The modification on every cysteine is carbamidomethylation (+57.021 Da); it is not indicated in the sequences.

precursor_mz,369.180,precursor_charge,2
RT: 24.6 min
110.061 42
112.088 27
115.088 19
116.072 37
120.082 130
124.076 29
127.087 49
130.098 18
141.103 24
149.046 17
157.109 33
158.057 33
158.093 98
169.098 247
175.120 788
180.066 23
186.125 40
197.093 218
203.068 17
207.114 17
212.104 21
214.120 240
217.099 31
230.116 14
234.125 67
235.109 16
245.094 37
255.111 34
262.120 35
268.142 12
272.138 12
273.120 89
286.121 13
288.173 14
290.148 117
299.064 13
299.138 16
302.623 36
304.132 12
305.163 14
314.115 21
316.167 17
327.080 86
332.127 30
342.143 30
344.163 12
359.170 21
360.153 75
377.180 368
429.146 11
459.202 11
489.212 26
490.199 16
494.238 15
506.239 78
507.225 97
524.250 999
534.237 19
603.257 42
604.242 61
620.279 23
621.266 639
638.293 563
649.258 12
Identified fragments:
- y1, 175.120
- y2, 290.148
- y3, 377.180
- y4, 524.250
- y5, 638.293
- b2, 214.120
- y1-H2O, 157.109
- y1-NH3, 158.093
- y2-H2O, 272.138
- y2-NH3, 273.120
- y3-H2O, 359.170
- y3-NH3, 360.153
- y4-H2O, 506.239
- y4-NH3, 507.225
- y5-H2O, 620.279
- y5-NH3, 621.266
- b2-NH3, 197.093
- b3-NH3, 344.163
- a2, 186.125
- internal SD, 203.068
- internal FS-CO, 207.114
- internal FS-H2O, 217.099
- internal NF-CO, 234.125
- internal FS, 235.109
- internal NF, 262.120
- R-NH3 immonium, 112.088
- F immonium, 120.082
Putative IDs:
1) VNFSDR (prob. 0.90)
Modifications: none
Calculated mass: 736.3504 Da
Measured neutral mass: 736.345 Da
Order not fixed by the main ion series: none

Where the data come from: Material from Homo sapiens was analysed. The digest was prepared with trypsin. Fragmentation technique: HCD.